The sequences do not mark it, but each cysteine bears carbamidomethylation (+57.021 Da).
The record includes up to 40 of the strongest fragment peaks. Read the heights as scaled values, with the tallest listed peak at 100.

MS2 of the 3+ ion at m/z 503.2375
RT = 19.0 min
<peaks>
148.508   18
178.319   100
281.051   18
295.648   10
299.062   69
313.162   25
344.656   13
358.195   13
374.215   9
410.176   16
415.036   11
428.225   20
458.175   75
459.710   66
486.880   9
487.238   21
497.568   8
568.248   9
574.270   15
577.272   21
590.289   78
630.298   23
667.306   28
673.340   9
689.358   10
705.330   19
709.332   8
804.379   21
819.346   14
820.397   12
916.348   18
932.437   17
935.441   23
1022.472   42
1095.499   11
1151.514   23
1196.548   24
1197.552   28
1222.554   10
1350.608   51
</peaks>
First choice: TGHTYQMVSEAQR
How sure: 99%
Mods: none
Mass error: +1.4 ppm
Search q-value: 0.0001
Measured neutral mass: 1506.691 Da
Order not fixed by the main ion series: T1-H3
Peaks accounted for:
<peaks>
148.508   18 none
178.319   100 none
281.051   18 none
295.648   10 y5++
299.062   69 none
313.162   25 c3
344.656   13 b6++
358.195   13 z3
374.215   9 y3
410.176   16 b7++
415.036   11 none
428.225   20 none
458.175   75 none
459.710   66 b8++
486.880   9 none
487.238   21 z4
497.568   8 none
568.248   9 none
574.270   15 z5
577.272   21 c5
590.289   78 y5
630.298   23 none
667.306   28 none
673.340   9 z6
689.358   10 y6
705.330   19 c6
709.332   8 none
804.379   21 z7
819.346   14 b7
820.397   12 y7
916.348   18 none
932.437   17 z8
935.441   23 c8
1022.472   42 c9
1095.499   11 z9
1151.514   23 c10
1196.548   24 z10
1197.552   28 z10+H
1222.554   10 c11
1350.608   51 c12
</peaks>

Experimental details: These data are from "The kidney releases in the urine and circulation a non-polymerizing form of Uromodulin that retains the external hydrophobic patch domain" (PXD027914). Sample conditions: organism: Homo sapiens; method: Orbitrap Fusion Lumos, trypsin digest, EThcD. enzyme=trypsin. Fragmentation type: EThcD.